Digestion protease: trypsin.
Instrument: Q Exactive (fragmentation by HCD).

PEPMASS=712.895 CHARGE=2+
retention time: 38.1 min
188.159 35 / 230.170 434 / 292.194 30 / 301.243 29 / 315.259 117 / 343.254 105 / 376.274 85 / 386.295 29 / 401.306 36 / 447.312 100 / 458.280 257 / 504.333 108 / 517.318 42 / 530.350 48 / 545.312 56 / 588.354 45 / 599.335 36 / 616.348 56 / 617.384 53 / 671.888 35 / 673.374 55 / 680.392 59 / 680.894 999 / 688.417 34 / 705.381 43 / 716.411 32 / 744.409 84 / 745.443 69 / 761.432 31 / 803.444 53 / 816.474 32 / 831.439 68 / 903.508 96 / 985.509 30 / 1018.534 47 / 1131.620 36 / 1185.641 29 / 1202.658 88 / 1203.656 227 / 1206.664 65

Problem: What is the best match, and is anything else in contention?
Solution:
- [TMT6plex]-LDSAGASM[Oxidation]AK[TMT6plex] | very high, 99%

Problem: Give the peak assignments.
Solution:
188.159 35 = unassigned / 230.170 434 = tag ion / 292.194 30 = unassigned / 301.243 29 = unassigned / 315.259 117 = a1 / 343.254 105 = b1 / 376.274 85 = y1 / 386.295 29 = unassigned / 401.306 36 = unassigned / 447.312 100 = y2 / 458.280 257 = b2 / 504.333 108 = unassigned / 517.318 42 = a3 / 530.350 48 = y3-CH4SO / 545.312 56 = b3 / 588.354 45 = a4 / 599.335 36 = unassigned / 616.348 56 = b4 / 617.384 53 = y4-CH4SO / 671.888 35 = unassigned / 673.374 55 = b5 / 680.392 59 = unassigned / 680.894 999 = precursor-CH4SO++ / 688.417 34 = y5-CH4SO / 705.381 43 = unassigned / 716.411 32 = a6 / 744.409 84 = b6 / 745.443 69 = y6-CH4SO / 761.432 31 = unassigned / 803.444 53 = a7 / 816.474 32 = y7-CH4SO / 831.439 68 = b7 / 903.508 96 = y8-CH4SO / 985.509 30 = b9-CH4SO / 1018.534 47 = y9-CH4SO / 1131.620 36 = unassigned / 1185.641 29 = unassigned / 1202.658 88 = unassigned / 1203.656 227 = unassigned / 1206.664 65 = unassigned

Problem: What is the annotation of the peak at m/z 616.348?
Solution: The peak at m/z 616.348 belongs to b4, i.e. the first 4 residues (LDSA), charge 1+.

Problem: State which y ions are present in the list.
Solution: y1 and y2.